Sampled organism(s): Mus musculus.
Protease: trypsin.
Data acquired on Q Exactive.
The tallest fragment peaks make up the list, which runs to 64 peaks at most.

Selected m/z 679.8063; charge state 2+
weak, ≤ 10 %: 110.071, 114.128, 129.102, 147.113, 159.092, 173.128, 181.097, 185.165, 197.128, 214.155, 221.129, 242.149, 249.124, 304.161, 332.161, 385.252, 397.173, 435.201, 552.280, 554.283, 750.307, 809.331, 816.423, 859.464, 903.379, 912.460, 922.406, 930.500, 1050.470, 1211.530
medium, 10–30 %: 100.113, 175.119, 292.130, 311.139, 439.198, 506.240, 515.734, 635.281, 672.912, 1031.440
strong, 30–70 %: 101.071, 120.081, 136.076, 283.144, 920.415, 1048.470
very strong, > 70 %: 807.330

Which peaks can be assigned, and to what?
175.12 -> y(1) +R, 304.16 -> y(2) +E, 435.20 -> y(3) +M, 506.24 -> y(4) +A, 635.28 -> y(5) +E, 750.31 -> y(6) +D, 807.33 -> y(7) +G, 920.42 -> y(8) +L, 1048.47 -> y(9) +Q, 1211.53 -> y(10) +Y, 311.14 -> b(2) +FY, 439.20 -> b(3) +Q, 552.28 -> b(4) +L, 903.38 -> y(8)-NH3, 1031.44 -> y(9)-NH3, 515.73 -> y(9)-H2O^2+, 283.14 -> a(2), 214.16 -> int QL-CO, 242.15 -> int QL, 292.13 -> int YQ, 101.07 -> Imm-Q, 120.08 -> Imm-F, 136.08 -> Imm-Y

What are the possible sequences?
FYQLGDEAMER - 0.99

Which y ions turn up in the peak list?
y1, y2, y3, y4, y5, y6, y7, y8, y9 and y10.

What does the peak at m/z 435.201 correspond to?
Ion: y(3). m/z: 435.201. Corresponds to the last 3 residues (MER), charge 1+.